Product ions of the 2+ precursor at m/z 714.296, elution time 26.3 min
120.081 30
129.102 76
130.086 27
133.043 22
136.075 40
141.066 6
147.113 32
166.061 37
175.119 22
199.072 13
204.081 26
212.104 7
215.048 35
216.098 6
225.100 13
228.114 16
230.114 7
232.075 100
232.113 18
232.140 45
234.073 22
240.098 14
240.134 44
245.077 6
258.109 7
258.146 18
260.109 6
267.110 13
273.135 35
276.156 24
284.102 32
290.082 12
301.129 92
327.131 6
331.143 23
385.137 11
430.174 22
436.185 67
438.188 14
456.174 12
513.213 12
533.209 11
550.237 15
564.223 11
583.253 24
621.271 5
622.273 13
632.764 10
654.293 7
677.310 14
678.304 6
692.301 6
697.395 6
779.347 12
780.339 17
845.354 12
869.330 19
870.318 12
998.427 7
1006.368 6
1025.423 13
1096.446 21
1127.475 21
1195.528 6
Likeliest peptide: YHEESQAFC[Carbamidomethyl]EK
Certainty: confident
Mods: carbamidomethylation on C9
Chemical formula: C61H86N16O22S
Calculated mass: 1426.5823 Da
Explained intensity: 42%
Backbone bonds with an ion: 8 of 10
Termini: one end was not made by the enzyme
Order not shown by the fragments: E4-Q6
Peak identities: 120.081 = imm(F), 129.102 = y1-18, 130.086 = y1-17, 133.043 = imm(C(cam)), 136.075 = imm(Y), 147.113 = y1, 258.146 = y2-18, 273.135 = a2, 276.156 = y2, 301.129 = b2, 430.174 = b3, 436.185 = y3, 583.253 = y4, 632.764 = y10^2, 654.293 = y5, 845.354 = b7, 998.427 = y8, 1127.475 = y9

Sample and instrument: Protein digestion was performed with trypsin. The mass spectrometer was Q Exactive.